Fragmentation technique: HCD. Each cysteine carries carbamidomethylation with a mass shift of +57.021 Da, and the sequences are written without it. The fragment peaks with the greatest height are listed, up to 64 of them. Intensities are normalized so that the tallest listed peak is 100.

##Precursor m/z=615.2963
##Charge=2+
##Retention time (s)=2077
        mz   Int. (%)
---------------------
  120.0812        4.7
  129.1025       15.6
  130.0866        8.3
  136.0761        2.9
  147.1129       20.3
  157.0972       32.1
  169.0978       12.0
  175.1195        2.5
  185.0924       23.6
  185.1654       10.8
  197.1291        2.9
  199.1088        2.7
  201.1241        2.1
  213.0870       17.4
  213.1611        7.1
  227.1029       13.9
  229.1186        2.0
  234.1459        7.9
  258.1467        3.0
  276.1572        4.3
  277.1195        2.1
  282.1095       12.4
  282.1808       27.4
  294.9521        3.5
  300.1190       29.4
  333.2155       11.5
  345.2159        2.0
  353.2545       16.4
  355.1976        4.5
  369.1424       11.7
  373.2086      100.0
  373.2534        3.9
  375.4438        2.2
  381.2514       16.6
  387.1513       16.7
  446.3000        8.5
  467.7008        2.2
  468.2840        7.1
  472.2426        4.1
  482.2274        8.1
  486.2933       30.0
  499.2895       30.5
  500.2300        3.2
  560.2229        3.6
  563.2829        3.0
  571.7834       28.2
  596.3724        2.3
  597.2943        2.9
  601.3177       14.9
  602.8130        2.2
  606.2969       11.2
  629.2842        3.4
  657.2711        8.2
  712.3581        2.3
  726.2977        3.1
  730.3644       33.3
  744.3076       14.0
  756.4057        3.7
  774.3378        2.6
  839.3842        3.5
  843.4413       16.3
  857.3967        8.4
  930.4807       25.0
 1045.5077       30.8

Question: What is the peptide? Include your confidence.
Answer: SPDSLEN(deam)IPEK, probability 99%

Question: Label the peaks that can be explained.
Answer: y1 (147.1129), y2 (276.1572), y3 (373.2086), y4 (486.2933), y5 (601.3177), y6 (730.3644), y7 (843.4413), y8 (930.4807), y9 (1045.5077), y10++ (571.7834), b2 (185.0924), b3 (300.1190), b4 (387.1513), b5 (500.2300), b6 (629.2842), b7 (744.3076), b8 (857.3967), y1-H2O (129.1025), y1-NH3 (130.0866), y2-H2O (258.1467), y3-H2O (355.1976), y4-H2O (468.2840), y6-H2O (712.3581), b3-H2O (282.1095), b4-H2O (369.1424), b5-H2O (482.2274), b7-H2O (726.2977), b8-H2O (839.3842), a2 (157.0972), a5 (472.2426), p-H2O++ (606.2969), int(PE-CO) (199.1088), int(SL) (201.1241), int(PD) (213.0870), int(PE) (227.1029), int(N(deam)I) (229.1186), int(PDSLEN(deam)) (657.2711)